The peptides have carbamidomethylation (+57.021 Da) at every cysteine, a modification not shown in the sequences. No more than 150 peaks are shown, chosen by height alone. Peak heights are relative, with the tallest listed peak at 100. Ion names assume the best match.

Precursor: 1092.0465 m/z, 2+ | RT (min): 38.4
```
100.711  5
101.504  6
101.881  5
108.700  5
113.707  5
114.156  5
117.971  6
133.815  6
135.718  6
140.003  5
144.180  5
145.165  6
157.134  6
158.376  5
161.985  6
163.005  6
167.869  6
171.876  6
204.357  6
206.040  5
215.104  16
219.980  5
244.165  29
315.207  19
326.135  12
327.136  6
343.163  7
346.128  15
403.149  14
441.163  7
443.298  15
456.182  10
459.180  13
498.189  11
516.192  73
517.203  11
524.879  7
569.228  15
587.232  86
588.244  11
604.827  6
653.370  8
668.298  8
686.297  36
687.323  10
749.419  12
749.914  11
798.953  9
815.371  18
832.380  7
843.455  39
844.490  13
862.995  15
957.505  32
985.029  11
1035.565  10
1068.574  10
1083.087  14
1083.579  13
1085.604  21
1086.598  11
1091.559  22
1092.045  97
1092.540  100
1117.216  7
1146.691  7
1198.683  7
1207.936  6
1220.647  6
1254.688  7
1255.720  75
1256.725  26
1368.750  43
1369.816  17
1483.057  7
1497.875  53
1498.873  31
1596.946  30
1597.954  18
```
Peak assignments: 244.17 = y2 +PK, 315.21 = y3 +A, 443.30 = y4 +K, 843.46 = y8, 957.51 = y9 +N, 1368.75 = y13, 459.18 = b4, 587.23 = b6 +GA, 686.30 = b7 +V, 498.19 = b5-H2O, 569.23 = b6-H2O, 668.30 = b7-H2O, 1092.05 = precursor^2+, 1092.54 = precursor^2+ 13C
Sequences that fit:
1) (+43.01)-ATENGAVELGIQNPSTDKAPK [90%]
Modified residues: carbamylation on the N-terminus
Molecular formula: C91H151N27O35
Precursor error: -3.7 ppm
Share of listed intensity explained: 40%
From protein: Myosin light chain kinase 2, skeletal/cardiac muscle (MYLK2, Q9H1R3)
Location: 2-22

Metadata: The sample material stems from Homo sapiens. The proteins underwent trypsin digestion. Peptide fragmentation: HCD.